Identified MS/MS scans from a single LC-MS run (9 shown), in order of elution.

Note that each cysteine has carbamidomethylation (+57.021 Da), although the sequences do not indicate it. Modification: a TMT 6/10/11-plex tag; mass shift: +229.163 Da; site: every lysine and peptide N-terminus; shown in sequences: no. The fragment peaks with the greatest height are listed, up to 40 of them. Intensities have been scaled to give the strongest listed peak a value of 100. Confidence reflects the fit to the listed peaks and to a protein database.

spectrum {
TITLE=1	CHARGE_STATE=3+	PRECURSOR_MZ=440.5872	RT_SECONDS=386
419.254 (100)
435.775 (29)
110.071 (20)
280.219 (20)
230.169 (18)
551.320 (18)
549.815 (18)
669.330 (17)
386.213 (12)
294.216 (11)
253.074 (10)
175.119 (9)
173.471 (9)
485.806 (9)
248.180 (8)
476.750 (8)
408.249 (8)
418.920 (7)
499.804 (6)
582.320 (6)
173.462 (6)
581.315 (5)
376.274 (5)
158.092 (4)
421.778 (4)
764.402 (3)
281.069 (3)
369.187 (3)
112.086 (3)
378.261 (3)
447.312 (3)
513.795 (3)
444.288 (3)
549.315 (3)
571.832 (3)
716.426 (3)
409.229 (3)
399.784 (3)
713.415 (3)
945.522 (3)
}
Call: KPADQM(+15.99)R
Estimated confidence: 98%
Fragment annotation: imm(R-NH3) (112.086) | y1-NH3 (158.092) | y1 (175.119) | intact tag (230.169) | b1^2+ (294.216) | b3^2+ (378.261) | y3-CH4SO (386.213) | precursor-CH4SO^3+ (419.254) | b4^2+ (435.775) | b5^2+ (499.804) | y6-CH4SO (669.330)

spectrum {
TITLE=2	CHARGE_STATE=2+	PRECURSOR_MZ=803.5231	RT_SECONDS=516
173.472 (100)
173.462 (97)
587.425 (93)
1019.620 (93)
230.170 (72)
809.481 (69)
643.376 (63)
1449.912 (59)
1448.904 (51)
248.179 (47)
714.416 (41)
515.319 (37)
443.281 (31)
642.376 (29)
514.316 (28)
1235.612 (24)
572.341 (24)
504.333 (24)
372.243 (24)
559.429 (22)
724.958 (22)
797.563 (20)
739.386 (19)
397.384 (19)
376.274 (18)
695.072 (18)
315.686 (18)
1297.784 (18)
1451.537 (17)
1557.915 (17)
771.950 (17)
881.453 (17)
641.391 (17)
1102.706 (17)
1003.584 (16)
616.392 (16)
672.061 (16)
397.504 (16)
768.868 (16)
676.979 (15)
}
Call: KPIPAHQK
Estimated confidence: 98%
Fragment annotation: intact tag (230.170) | y1 (376.274) | y2 (504.333) | a1 (559.429) | b1 (587.425) | y3 (641.391) | b3 (797.563) | y5 (809.481) | y7 (1019.620) | b6 (1102.706)

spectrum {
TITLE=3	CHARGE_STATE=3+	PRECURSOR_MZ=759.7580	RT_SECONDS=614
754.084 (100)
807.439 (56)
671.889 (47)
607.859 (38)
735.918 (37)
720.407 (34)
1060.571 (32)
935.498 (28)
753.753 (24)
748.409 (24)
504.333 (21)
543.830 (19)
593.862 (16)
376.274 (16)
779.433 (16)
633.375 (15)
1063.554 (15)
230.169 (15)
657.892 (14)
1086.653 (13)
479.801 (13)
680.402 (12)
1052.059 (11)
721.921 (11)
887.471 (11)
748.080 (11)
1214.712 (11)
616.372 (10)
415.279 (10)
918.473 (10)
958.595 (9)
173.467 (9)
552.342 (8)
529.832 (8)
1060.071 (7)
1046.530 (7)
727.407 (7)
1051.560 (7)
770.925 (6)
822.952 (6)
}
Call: KLEEQQQQSSEQK
Estimated confidence: 99%
Fragment annotation: intact tag (230.169) | y1 (376.274) | b3^2+ (415.279) | b4^2+ (479.801) | y2 (504.333) | b5^2+ (543.830) | b6^2+ (607.859) | y3 (633.375) | b7^2+ (671.889) | y4 (720.407) | b8-NH3^2+ (727.407) | b8^2+ (735.918) | precursor-H2O^3+ (753.753) | precursor-NH3^3+ (754.084) | b9-NH3^2+ (770.925) | b9^2+ (779.433) | y5 (807.439) | b10^2+ (822.952) | b11^2+ (887.471) | y6-NH3 (918.473) | y6 (935.498) | b4 (958.595) | y7-NH3 (1046.530) | y7 (1063.554) | b5 (1086.653) | b6 (1214.712)

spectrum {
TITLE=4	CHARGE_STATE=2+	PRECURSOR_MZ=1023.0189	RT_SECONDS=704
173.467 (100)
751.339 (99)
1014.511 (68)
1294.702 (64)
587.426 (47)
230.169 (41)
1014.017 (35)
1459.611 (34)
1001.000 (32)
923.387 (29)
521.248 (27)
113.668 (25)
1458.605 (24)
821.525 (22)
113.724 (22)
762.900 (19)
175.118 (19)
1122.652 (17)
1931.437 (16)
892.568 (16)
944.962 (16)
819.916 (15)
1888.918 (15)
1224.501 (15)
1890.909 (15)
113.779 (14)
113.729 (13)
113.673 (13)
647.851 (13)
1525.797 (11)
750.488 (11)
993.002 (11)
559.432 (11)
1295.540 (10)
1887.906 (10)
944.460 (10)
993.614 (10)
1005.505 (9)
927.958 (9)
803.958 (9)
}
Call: KYAATEGDTENMTR
Estimated confidence: 99%
Fragment annotation: y1 (175.118) | intact tag (230.169) | y4 (521.248) | a1 (559.432) | b1 (587.426) | b8^2+ (647.851) | b2 (750.488) | y6 (751.339) | b10^2+ (762.900) | b11^2+ (819.916) | b3 (821.525) | b4 (892.568) | y8 (923.387) | b5 (993.614) | precursor-H2O^2+ (1014.017) | precursor-NH3^2+ (1014.511) | b6 (1122.652) | y11 (1224.501) | b8 (1294.702) | y12 (1295.540) | y13 (1458.605) | y13 M+1 (1459.611)

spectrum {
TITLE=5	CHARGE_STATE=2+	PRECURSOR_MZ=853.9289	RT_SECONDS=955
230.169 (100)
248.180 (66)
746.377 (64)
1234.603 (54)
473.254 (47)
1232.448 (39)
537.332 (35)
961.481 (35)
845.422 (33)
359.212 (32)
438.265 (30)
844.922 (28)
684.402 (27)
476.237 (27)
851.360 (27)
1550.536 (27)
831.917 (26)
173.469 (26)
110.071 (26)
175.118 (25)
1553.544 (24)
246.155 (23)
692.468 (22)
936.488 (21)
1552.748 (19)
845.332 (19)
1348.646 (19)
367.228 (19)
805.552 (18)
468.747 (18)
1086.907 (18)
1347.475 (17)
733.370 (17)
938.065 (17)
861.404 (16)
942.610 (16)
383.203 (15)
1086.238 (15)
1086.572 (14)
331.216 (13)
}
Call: ENPYLDTSGTPAGR
Estimated confidence: 90%
Fragment annotation: y1 (175.118) | intact tag (230.169) | a1 (331.216) | b1 (359.212) | y4-NH3 (383.203) | b2 (473.254) | b4 (733.370) | y8 (746.377) | precursor-H2O^2+ (844.922) | precursor-NH3^2+ (845.422) | y9 (861.404) | b6 (961.481) | y12 (1234.603) | y13 (1348.646)

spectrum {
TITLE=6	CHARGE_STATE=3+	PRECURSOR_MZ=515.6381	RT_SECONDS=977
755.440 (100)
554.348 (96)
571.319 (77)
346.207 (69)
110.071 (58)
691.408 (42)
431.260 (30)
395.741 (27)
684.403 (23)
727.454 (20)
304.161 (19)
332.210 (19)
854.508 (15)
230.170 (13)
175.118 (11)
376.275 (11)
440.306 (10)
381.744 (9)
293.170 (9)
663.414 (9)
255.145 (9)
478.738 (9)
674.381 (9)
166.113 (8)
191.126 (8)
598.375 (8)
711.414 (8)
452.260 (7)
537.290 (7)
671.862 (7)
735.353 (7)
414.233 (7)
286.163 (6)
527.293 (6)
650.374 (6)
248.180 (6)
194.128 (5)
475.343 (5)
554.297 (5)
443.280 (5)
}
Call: PINHVALPTTPR
Estimated confidence: 90%
Fragment annotation: imm(H) (110.071) | y1 (175.118) | intact tag (230.170) | y2-NH3 (255.145) | y5^2+ (286.163) | b4^2+ (346.207) | b5^2+ (395.741) | b6^2+ (431.260) | b2 (440.306) | y5-NH3 (554.297) | b3 (554.348) | y5 (571.319) | a4 (663.414) | b4-NH3 (674.381) | y6 (684.403) | b4 (691.408) | y7 (755.440) | y8 (854.508)

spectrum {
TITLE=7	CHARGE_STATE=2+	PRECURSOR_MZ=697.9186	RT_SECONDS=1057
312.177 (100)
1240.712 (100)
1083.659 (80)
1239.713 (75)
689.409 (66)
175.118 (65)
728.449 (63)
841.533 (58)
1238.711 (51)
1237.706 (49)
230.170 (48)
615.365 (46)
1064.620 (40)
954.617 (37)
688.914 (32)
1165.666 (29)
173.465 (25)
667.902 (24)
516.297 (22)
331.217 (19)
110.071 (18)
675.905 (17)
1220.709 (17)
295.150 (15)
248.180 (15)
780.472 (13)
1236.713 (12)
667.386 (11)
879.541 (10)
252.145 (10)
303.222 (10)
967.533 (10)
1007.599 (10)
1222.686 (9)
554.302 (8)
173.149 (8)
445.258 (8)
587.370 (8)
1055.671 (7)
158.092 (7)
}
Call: TGGAVIILEHR
Estimated confidence: 99%
Fragment annotation: imm(H) (110.071) | y1-NH3 (158.092) | y1 (175.118) | intact tag (230.170) | y2-NH3 (295.150) | a1 (303.222) | y2 (312.177) | b1 (331.217) | b3 (445.258) | b4 (516.297) | y4 (554.302) | a5 (587.370) | b5 (615.365) | y5 (667.386) | precursor-H2O^2+ (688.914) | precursor-NH3^2+ (689.409) | b6 (728.449) | y6 (780.472) | b7 (841.533) | y7 (879.541) | b8 (954.617) | y9 (1007.599) | y10 (1064.620) | b9 (1083.659) | b10 (1220.709)

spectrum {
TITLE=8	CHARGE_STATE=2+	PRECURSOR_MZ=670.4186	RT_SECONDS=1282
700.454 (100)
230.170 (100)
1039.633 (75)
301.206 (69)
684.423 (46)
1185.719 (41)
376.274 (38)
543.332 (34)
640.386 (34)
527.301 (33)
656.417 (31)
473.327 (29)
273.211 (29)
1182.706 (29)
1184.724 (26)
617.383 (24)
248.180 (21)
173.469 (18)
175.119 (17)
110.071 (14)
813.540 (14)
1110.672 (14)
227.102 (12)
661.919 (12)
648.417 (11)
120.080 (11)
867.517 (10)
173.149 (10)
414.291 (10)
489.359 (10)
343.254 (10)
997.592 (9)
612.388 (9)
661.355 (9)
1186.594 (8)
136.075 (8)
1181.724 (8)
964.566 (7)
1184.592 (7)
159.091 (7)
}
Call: AIEIPNPK
Estimated confidence: 99%
Fragment annotation: intact tag (230.170) | a1 (273.211) | b1 (301.206) | y1 (376.274) | b2 (414.291) | y2 (473.327) | b3 (543.332) | b4 (656.417) | y4 (684.423) | b6 (867.517) | b7 (964.566) | y7 (1039.633)

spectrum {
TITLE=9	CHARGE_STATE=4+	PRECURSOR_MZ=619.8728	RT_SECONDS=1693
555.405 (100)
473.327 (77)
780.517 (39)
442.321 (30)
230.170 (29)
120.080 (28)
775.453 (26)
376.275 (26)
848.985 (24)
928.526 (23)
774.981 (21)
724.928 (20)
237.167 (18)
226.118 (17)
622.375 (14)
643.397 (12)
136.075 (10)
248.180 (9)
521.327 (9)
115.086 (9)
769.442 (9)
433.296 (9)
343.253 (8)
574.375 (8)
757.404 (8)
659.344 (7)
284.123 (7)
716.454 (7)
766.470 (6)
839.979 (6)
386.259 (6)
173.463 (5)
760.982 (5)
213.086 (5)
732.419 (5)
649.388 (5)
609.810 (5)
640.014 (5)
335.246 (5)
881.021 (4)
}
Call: LVLPQFTYKPDAATPK
Estimated confidence: 99%
Fragment annotation: imm(F) (120.080) | imm(Y) (136.075) | int(PD) (213.086) | int(PQ) (226.118) | intact tag (230.170) | y2^2+ (237.167) | int(PDA) (284.123) | b1 (343.253) | y1 (376.275) | b2 (442.321) | y2 (473.327) | int(YK) (521.327) | b3 (555.405) | y3 (574.375) | int(TYK) (622.375) | y8^2+ (643.397) | y5 (716.454) | y9^2+ (724.928) | b9-NH3^2+ (766.470) | int(FTYK) (769.442) | b9^2+ (774.981) | y10^2+ (775.453) | b5 (780.517) | y11-H2O^2+ (839.979) | y11^2+ (848.985) | b11^2+ (881.021) | y7 (928.526)

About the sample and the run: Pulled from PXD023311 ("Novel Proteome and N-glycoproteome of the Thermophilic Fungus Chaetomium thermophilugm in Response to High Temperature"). Sample organism: Thermochaetoides thermophila. Mycelium ground in liquid nitrogen, phenol extraction, trypsin digestion, TMT-10plex labelling, high-pH reversed-phase fractionation; HILIC glycopeptide enrichment with PNGase F deglycosylation; nanoLC-MS/MS data-dependent acquisition on Orbitrap. Peptides were produced with trypsin as the protease. MS2 spectra: HCD, acquired on Q Exactive Plus.